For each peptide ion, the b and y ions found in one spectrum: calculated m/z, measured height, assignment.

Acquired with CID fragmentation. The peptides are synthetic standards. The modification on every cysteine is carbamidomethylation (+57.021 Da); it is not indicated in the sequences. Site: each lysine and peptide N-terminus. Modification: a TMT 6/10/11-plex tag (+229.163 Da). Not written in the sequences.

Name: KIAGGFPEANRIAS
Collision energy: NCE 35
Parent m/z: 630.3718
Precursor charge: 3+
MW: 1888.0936
ProductMz | Height | label
----- | ----- | -----
280.661 | 17 | y5(2+)
294.218 | 20 | b1(2+)
350.760 | 22 | b2(2+)
386.278 | 34 | b3(2+)
414.789 | 19 | b4(2+)
429.227 | 29 | y8(2+)
443.300 | 54 | b5(2+)
446.272 | 2 | y4
502.762 | 87 | y9(2+)
516.834 | 97 | b6(2+)
531.272 | 1 | y10(2+)
559.783 | 2 | y11(2+)
560.315 | 7 | y5
565.360 | 11 | b7(2+)
587.428 | 10 | b1
595.302 | 100 | y12(2+)
651.844 | 2 | y13(2+)
665.400 | 28 | b9(2+)
700.512 | 4 | b2
722.422 | 17 | b10(2+)
760.395 | 11 | y7
771.549 | 6 | b3
800.472 | 4 | b11(2+)
828.571 | 4 | b4
857.014 | 2 | b12(2+)
857.448 | 96 | y8
885.592 | 12 | b5
892.533 | 2 | b13(2+)
1004.516 | 14 | y9
1032.661 | 25 | b6
1061.537 | 6 | y10
1118.559 | 17 | y11
1189.596 | 14 | y12
1302.680 | 7 | y13

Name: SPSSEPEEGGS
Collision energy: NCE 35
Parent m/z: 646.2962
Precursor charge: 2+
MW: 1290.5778
ProductMz | Height | label
----- | ----- | -----
317.202 | 7 | b1
349.135 | 8 | y4
478.178 | 3 | y5
501.287 | 11 | b3
575.231 | 74 | y6
588.319 | 12 | b4
704.273 | 5 | y7
717.362 | 100 | b5
791.305 | 4 | y8
814.414 | 7 | b6
943.457 | 9 | b7
975.390 | 7 | y10
1072.500 | 15 | b8
1129.521 | 4 | b9

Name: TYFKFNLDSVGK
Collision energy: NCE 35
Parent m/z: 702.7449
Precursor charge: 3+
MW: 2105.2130
ProductMz | Height | label
----- | ----- | -----
331.218 | 3 | b1
376.276 | 3 | y1
433.297 | 14 | y2
494.281 | 3 | b2
499.807 | 7 | b4(2+)
532.366 | 5 | y3
573.342 | 8 | b5(2+)
619.398 | 42 | y4
630.363 | 29 | b6(2+)
641.350 | 2 | b3
686.905 | 5 | b7(2+)
733.443 | 3 | y9(2+)
734.425 | 13 | y5
744.419 | 100 | b8(2+)
787.935 | 9 | b9(2+)
806.977 | 4 | y10(2+)
837.469 | 6 | b10(2+)
847.509 | 5 | y6
865.980 | 2 | b11(2+)
888.508 | 7 | y11(2+)
961.552 | 4 | y7
1108.620 | 2 | y8
1487.830 | 1 | b8

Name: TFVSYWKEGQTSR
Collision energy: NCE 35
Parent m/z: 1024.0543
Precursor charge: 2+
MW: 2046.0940
ProductMz | Height | label
----- | ----- | -----
331.218 | 15 | b1
363.199 | 4 | y3
478.286 | 52 | b2
491.257 | 4 | y4
548.279 | 85 | y5
577.355 | 63 | b3
610.833 | 6 | y8(2+)
664.387 | 38 | b4
677.321 | 27 | y6
685.897 | 13 | b7(2+)
692.365 | 12 | y9(2+)
735.881 | 19 | y10(2+)
750.419 | 19 | b8(2+)
778.929 | 17 | b9(2+)
785.415 | 12 | y11(2+)
827.450 | 33 | b5
842.959 | 31 | b10(2+)
858.949 | 44 | y12(2+)
893.482 | 25 | b11(2+)
936.998 | 60 | b12(2+)
1013.529 | 13 | b6
1034.579 | 44 | y7
1220.658 | 63 | y8
1370.787 | 38 | b7
1383.722 | 37 | y9
1470.754 | 100 | y10
1499.830 | 75 | b8
1556.851 | 8 | b9
1569.822 | 31 | y11
1684.910 | 10 | b10
1716.891 | 35 | y12
1785.958 | 4 | b11
1872.990 | 29 | b12

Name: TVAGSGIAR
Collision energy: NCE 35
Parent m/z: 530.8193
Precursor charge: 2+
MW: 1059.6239
ProductMz | Height | label
----- | ----- | -----
175.119 | 76 | y1
246.156 | 21 | y2
252.150 | 4 | y5(2+)
280.661 | 2 | y6(2+)
316.180 | 6 | y7(2+)
331.218 | 48 | b1
359.240 | 13 | y3
365.714 | 15 | y8(2+)
416.262 | 39 | y4
430.286 | 85 | b2
501.323 | 93 | b3
503.294 | 60 | y5
558.345 | 34 | b4
560.315 | 46 | y6
631.352 | 68 | y7
645.377 | 24 | b5
702.398 | 100 | b6
730.421 | 87 | y8
815.482 | 88 | b7
886.520 | 99 | b8

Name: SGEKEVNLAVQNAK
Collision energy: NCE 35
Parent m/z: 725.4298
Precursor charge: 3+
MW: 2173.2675
ProductMz | Height | label
----- | ----- | -----
376.276 | 10 | y1
430.264 | 2 | y6(2+)
447.313 | 8 | y2
495.287 | 15 | b5(2+)
503.266 | 4 | b3
544.821 | 15 | b6(2+)
561.356 | 24 | y3
593.361 | 3 | y9(2+)
601.843 | 47 | b7(2+)
658.385 | 59 | b8(2+)
689.414 | 30 | y4
693.903 | 100 | b9(2+)
743.438 | 43 | b10(2+)
788.483 | 25 | y5
807.467 | 30 | b11(2+)
836.512 | 7 | y11(2+)
859.520 | 18 | y6
860.524 | 6 | b4
864.488 | 15 | b12(2+)
900.007 | 15 | b13(2+)
901.033 | 4 | y12(2+)
929.544 | 5 | y13(2+)
972.604 | 11 | y7
989.567 | 1 | b5
1086.647 | 5 | y8
1088.635 | 3 | b6
1185.715 | 2 | y9
1202.678 | 2 | b7
1315.762 | 2 | b8
1386.799 | 2 | b9
1485.868 | 2 | b10

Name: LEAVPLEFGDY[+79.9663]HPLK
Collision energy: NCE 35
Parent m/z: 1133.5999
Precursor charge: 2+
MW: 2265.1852
ProductMz | Height | label
----- | ----- | -----
343.254 | 5 | b1
376.276 | 27 | y1
472.297 | 30 | b2
489.360 | 6 | y2
543.334 | 55 | b3
569.778 | 4 | y7(2+)
586.413 | 36 | y3
642.402 | 90 | b4
643.313 | 27 | y8(2+)
707.834 | 4 | y9(2+)
723.471 | 6 | y4
739.455 | 6 | b5
764.376 | 4 | y10(2+)
812.902 | 9 | y11(2+)
840.897 | 2 | b12(2+)
852.539 | 14 | b6
862.437 | 11 | y12(2+)
889.424 | 5 | b13(2+)
897.955 | 19 | y13(2+)
945.966 | 13 | b14(2+)
962.476 | 6 | y14(2+)
966.501 | 38 | y5
981.582 | 24 | b7
1081.528 | 17 | y6
1138.550 | 3 | y7
1185.672 | 6 | b9
1285.618 | 26 | y8
1300.699 | 35 | b10
1414.661 | 3 | y9
1527.745 | 24 | y10
1543.728 | 5 | b11
1624.797 | 100 | y11
1680.787 | 16 | b12
1723.866 | 5 | y12
1777.840 | 2 | b13
1794.903 | 8 | y13
1890.924 | 11 | b14
1923.946 | 2 | y14

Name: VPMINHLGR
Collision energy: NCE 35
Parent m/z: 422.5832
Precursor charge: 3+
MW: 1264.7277
ProductMz | Height | label
----- | ----- | -----
175.119 | 7 | y1
232.140 | 27 | y2
241.645 | 28 | y4(2+)
298.667 | 30 | y5(2+)
329.239 | 31 | b1
345.224 | 73 | y3
355.209 | 14 | y6(2+)
426.291 | 1 | b2
461.263 | 39 | b6(2+)
469.255 | 16 | y8(2+)
482.283 | 58 | y4
517.805 | 10 | b7(2+)
546.315 | 7 | b8(2+)
557.332 | 100 | b3
596.326 | 68 | y5
670.416 | 36 | b4
709.410 | 9 | y6
784.459 | 34 | b5

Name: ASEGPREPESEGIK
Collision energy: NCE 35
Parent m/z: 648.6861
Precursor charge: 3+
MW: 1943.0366
ProductMz | Height | label
----- | ----- | -----
188.642 | 2 | y1(2+)
273.694 | 3 | y3(2+)
301.207 | 5 | b1
338.216 | 1 | y4(2+)
376.276 | 30 | y1
388.239 | 4 | b2
414.232 | 18 | b6(2+)
446.253 | 4 | y6(2+)
478.754 | 21 | b7(2+)
489.360 | 12 | y2
494.779 | 5 | y7(2+)
517.282 | 43 | b3
527.280 | 3 | b8(2+)
546.381 | 25 | y3
559.301 | 6 | y8(2+)
574.303 | 14 | b4
591.801 | 32 | b9(2+)
635.317 | 8 | b10(2+)
637.351 | 19 | y9(2+)
671.356 | 2 | b5
675.424 | 8 | y4
685.878 | 12 | y10(2+)
699.839 | 23 | b11(2+)
714.388 | 100 | y11(2+)
728.349 | 9 | b12(2+)
762.456 | 24 | y5
778.910 | 7 | y12(2+)
784.891 | 8 | b13(2+)
822.426 | 20 | y13(2+)
827.457 | 2 | b6
891.498 | 3 | y6
956.500 | 1 | b7
988.551 | 23 | y7
1117.594 | 5 | y8